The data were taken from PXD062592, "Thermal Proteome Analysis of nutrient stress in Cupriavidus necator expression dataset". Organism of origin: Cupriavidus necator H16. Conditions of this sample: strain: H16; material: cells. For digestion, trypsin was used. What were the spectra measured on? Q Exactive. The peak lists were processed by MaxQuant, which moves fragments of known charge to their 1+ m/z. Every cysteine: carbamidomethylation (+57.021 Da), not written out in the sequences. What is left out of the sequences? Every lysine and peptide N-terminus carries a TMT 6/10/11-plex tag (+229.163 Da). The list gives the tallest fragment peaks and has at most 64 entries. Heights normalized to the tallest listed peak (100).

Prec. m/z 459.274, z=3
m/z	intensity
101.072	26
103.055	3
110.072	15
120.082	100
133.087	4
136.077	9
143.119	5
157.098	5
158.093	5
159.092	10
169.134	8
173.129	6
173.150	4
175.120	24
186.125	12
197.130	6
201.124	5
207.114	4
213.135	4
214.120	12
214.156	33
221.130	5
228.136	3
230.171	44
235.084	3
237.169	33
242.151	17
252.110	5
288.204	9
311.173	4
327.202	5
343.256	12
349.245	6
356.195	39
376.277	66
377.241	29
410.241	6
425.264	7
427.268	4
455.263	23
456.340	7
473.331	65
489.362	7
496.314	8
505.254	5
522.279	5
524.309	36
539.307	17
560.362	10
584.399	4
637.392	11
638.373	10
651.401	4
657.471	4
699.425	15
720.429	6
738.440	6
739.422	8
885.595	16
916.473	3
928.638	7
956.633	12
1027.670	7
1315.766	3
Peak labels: y1+ (175.120) | y2+ (288.204) | y3+ (425.264) | y3++ (213.135) | y4+ (539.307) | y5+ (638.373) | y6+ (739.422) | b1+ (377.241) | b2+ (524.309) | b3+ (637.392) | b4+ (738.440) | y1-NH3+ (158.093) | y4-NH3+ (522.279) | b4-H2O+ (720.429) | a1+ (349.245) | a2+ (496.314) | imm H (110.072) | imm F (120.082) | cleaved tag (230.171)
Best hit: FFITVNHLR (prob. 99%)
PTMs: only the fixed ones | Molecular formula: C63[13C]4H103N16[15N]O14 | Bonds covered: 8 of 8 | From protein: Probable GTP-binding protein EngB (engB, Q0K651) | Residues: 9-17 | Organism: Cupriavidus necator | Observed mass: 1374.800 Da